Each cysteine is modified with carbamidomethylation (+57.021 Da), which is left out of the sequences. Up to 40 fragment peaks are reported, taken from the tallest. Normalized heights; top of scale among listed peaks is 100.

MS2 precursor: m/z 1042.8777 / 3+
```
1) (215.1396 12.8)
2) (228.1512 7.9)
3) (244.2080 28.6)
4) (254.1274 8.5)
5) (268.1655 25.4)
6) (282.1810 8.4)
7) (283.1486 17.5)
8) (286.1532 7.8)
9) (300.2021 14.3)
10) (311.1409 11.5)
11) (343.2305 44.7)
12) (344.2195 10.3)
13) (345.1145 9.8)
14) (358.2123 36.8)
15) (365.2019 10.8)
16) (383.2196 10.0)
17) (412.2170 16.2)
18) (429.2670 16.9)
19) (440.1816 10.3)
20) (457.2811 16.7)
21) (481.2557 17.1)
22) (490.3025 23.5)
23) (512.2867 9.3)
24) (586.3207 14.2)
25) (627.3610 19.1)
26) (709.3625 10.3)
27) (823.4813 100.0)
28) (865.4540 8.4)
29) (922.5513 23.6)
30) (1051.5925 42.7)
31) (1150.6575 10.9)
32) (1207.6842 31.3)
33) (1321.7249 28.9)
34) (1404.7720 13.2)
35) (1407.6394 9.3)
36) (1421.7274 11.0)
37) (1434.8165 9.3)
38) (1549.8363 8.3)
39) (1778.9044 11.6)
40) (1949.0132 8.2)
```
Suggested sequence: ITAPLFVESGYGLNDDLNGVEVPVHFPVK
Confidence: 0.99
Modified residues: none
Theoretical neutral mass: 3125.6074 Da
Protein: Aspartate--ammonia ligase, putative (EHI_148470, C4LT17)
Position in protein: 42-70
Order not shown by the fragments: I1-T2, A3-Y11, G12-L13, N14-D15, P23-V24, P27-K29
Identified fragments: 823.4813 is y7 | 343.2305 is y3 | 1051.5925 is y9 | 358.2123 is internal PLF | 1207.6842 is y11 | 1321.7249 is y12 | 268.1655 is b3-H2O | 922.5513 is y8 | 490.3025 is y4 | 627.3610 is y5 | 481.2557 is internal PVHF | 457.2811 is internal PLFV | 586.3207 is internal PLFVE | 215.1396 is b2 | 1778.9044 is y16 | 1150.6575 is y10 | 1434.8165 is y13 | 282.1810 is internal APL | 1549.8363 is y14 | 1949.0132 is y18

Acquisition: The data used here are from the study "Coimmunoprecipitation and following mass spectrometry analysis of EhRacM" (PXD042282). The origin of the sample is Entamoeba histolytica HM-1:IMSS. The sample: strain: HM-1:IMSS; material: trophozoites; genotype: empty vector (pEhEx-HA mock); treatment: DSP crosslinking; medium: BIS medium; extract: anti-HA co-immunoprecipitation eluate. The proteins underwent trypsin digestion. MS instrument: Orbitrap Fusion Lumos.